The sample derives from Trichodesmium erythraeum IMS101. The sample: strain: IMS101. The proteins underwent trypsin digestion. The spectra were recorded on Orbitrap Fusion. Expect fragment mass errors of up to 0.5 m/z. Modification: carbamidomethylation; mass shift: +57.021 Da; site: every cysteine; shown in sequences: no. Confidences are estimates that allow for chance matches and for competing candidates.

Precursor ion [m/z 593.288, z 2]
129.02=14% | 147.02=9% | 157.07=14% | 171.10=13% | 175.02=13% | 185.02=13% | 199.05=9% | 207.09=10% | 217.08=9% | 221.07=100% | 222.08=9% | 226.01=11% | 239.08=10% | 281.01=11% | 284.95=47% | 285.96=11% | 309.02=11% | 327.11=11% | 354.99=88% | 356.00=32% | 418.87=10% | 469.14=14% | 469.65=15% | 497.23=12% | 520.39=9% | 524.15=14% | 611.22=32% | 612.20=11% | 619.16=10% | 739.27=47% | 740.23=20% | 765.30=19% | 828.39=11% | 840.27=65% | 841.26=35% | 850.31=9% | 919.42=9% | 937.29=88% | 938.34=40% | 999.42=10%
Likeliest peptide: TFPTQSYWR (high, 99%)
Monoisotopic mass: 1184.5615 Da | Matched intensity: 54% | Backbone bonds with an ion: 6 of 8 | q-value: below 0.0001 | From protein: Uncharacterized protein (Tery_1093, Q116W5) | Organism: Trichodesmium erythraeum
Matched peaks: 175.02 y1, 524.15 y3, 611.22 y4, 739.27 y5, 840.27 y6, 937.29 y7, 469.65 y7++, 157.07 y1-H2O, 919.42 y7-H2O, 221.07 a2, 612.20 y4 iso1, 740.23 y5 iso1, 841.26 y6 iso1, 938.34 y7 iso1